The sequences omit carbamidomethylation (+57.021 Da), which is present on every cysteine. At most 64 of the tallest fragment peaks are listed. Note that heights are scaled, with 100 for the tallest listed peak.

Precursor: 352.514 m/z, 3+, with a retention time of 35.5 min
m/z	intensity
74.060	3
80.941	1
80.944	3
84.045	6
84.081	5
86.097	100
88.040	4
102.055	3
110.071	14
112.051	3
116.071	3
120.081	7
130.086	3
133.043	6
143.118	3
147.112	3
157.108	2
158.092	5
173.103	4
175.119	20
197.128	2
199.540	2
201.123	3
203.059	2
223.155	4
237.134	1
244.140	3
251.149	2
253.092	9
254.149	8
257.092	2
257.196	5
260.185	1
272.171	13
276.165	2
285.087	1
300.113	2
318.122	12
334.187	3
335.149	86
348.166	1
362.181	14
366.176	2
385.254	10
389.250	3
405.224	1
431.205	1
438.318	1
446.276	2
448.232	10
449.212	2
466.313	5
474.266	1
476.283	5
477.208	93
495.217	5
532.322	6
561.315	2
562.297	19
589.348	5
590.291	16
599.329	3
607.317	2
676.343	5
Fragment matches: 175.119 = y1 +R; 335.149 = y2 +C; 448.232 = y3 +I; 561.315 = y4 +L; 676.343 = y5 +D; 495.217 = b4; 157.108 = y1-H2O; 158.092 = y1-NH3; 318.122 = y2-NH3; 431.205 = y3-NH3; 362.181 = b3-H2O; 477.208 = b4-H2O; 590.291 = b5-H2O; 102.055 = a1; 223.155 = internal LH-CO; 251.149 = internal LH; 253.092 = internal HD; 366.176 = internal LHD; 84.045 = imm E-H2O; 86.097 = imm L/I; 88.040 = imm D; 110.071 = imm H; 133.043 = imm C(cam)
Match: ELHDLICR
Posterior probability: 0.99
Alternative assignments: n/a
Formula: C44H74N14O14S
Theoretical neutral mass: 1054.5230 Da
Share of listed intensity explained: 73%
Backbone bonds with an ion: 5 of 7
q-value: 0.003
Neutral mass: 1054.520 Da

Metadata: The specimen is from Schistosoma mansoni. Cleaved with trypsin. The spectra were recorded on Q Exactive HF.